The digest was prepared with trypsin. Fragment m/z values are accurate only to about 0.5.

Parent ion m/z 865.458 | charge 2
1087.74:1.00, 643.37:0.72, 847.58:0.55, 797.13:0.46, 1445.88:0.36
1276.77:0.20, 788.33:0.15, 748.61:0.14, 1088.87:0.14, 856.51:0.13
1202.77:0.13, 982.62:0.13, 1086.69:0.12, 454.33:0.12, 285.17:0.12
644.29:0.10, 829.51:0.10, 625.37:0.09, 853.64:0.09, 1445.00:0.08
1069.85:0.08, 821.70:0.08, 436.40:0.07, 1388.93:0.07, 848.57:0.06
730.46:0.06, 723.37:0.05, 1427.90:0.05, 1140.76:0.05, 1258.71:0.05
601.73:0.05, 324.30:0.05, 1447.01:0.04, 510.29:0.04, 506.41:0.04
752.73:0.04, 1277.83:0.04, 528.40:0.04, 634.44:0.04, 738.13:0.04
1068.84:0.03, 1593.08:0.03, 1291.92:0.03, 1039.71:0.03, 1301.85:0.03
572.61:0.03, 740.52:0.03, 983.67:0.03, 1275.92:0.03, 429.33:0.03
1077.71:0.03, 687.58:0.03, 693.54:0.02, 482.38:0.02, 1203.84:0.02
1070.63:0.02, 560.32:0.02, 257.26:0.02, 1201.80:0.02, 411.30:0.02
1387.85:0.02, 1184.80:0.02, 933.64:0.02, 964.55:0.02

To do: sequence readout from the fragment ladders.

Precursor neutral mass is 1728.901 Da (m/z 865.458, charge state 2+).

y ladder from the C-terminus, baseline water + proton = 19.018:
y(n) 454.33: +435.31 = an unread stretch
y(n) 748.61: +294.28 = maybe F + F, or F + M(+15.99), or M + Y, or M(+15.99) + M(+15.99); order not shown
y(n) 1087.74: +339.13 = an unread stretch
y(n) 1202.77: +115.03 = D
y(n) 1301.85: +99.08 = V
y(n) 1388.93: +87.08 = S
y(n) 1445.88: +56.95 = G
y(n) 1593.08: +147.20 = F
How far from the last y ion to MH+? 136.83 = H

Start at 1.007 (a proton) and follow the b series from the N-terminus:
b2 285.17: +284.16 = maybe F + H, or H + M(+15.99), or K/Q + R; order not shown
b4 429.33: +144.16 = maybe G + S; order not shown
b5 528.40: +99.07 = V
b6 643.37: +114.97 = D
b7 740.52: +97.15 = P
b8 853.64: +113.12 = L/I
b9 982.62: +128.98 = E
b10 1039.71: +57.09 = G
b11 1140.76: +101.05 = T
b(n) 1276.77: +136.01 = an unread stretch
Between the last b ion and the whole peptide (MH+ - H2O): 435.13 = an unread stretch

The steps fix HFGSVDPLEGT[136.01 Da][435.31 Da], where a mass stands for residues that they leave open. L is written for L/I.

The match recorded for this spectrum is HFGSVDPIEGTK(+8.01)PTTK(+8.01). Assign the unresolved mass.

K(+8.01) weighs 136.109, for the gap of 136.01.
PTTK(+8.01) weighs 435.257, for the gap of 435.31.
Peptide mass: 1728.902 Da (calculated).

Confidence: 0.99
Explained peaks:
ion	m/z
a2	257.26
b2	285.17
b3-H2O	324.30
b4-H2O	411.30
b4	429.33
y4-H2O	436.40
y4	454.33
b5-H2O	510.29
b5	528.40
b6-H2O	625.37
b6	643.37
b6 M+1	644.29
y7-H2O	730.46
b7	740.52
y7	748.61
y15(2+)	797.13
b8	853.64
precursor-H2O(2+)	856.51
b9-H2O	964.55
b9	982.62
b9 M+1	983.67
b10	1039.71
y10-H2O	1069.85
y10	1087.74
y10 M+1	1088.87
b11	1140.76
y11-H2O	1184.80
y11	1202.77
y11 M+1	1203.84
b12-H2O	1258.71
b12	1276.77
b12 M+1	1277.83
y12	1301.85
y13	1388.93
y14-H2O	1427.90
y14	1445.88
y14 M+1	1447.01
y15	1593.08